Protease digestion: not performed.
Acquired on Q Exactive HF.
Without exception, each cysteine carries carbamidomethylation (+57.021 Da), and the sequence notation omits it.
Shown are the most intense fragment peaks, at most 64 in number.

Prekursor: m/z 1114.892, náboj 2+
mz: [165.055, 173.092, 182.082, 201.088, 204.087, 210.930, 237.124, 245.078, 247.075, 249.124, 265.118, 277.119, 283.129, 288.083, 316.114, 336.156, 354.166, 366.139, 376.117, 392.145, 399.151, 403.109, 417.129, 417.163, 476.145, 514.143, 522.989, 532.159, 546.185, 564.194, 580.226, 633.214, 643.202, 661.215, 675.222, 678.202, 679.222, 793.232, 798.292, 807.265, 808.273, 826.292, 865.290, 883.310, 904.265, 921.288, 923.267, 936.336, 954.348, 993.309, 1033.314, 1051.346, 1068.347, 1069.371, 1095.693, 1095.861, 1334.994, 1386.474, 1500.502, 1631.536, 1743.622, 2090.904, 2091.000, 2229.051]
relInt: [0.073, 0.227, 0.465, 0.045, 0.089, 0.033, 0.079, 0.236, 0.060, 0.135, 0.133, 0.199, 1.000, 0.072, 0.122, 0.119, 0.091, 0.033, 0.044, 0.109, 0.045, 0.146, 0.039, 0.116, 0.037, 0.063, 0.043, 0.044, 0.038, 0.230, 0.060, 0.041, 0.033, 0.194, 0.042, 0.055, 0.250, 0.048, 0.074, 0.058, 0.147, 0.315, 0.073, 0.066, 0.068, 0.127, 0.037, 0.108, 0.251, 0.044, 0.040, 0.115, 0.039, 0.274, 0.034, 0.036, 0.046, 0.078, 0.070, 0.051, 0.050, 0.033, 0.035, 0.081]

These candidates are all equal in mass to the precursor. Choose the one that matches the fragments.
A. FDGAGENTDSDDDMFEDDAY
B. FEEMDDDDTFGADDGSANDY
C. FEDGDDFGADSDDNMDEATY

Choose C, FEDGDDFGADSDDNMDEATY.

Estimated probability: 99%
Peaks accounted for: 182.082 y1 | 283.129 y2 | 354.166 y3 | 277.119 b2 | 392.145 b3 | 564.194 b5 | 679.222 b6 | 826.292 b7 | 883.310 b8 | 954.348 b9 | 1069.371 b10 | 1386.474 b13 | 1500.502 b14 | 1631.536 b15 | 265.118 y2-H2O | 336.156 y3-H2O | 580.226 y5-H2O | 546.185 b5-H2O | 661.215 b6-H2O | 808.273 b7-H2O | 936.336 b9-H2O | 249.124 a2 | 798.292 a7 | 173.092 int(AT) | 201.088 int(EA) | 245.078 int(ED) | 247.075 int(MD) | 288.083 int(DGD) | 316.114 int(DEA) | 376.117 int(MDE) | 403.109 int(DGDD) | 417.129 int(EDGD) | 417.163 int(DEAT) | 476.145 int(DDNM)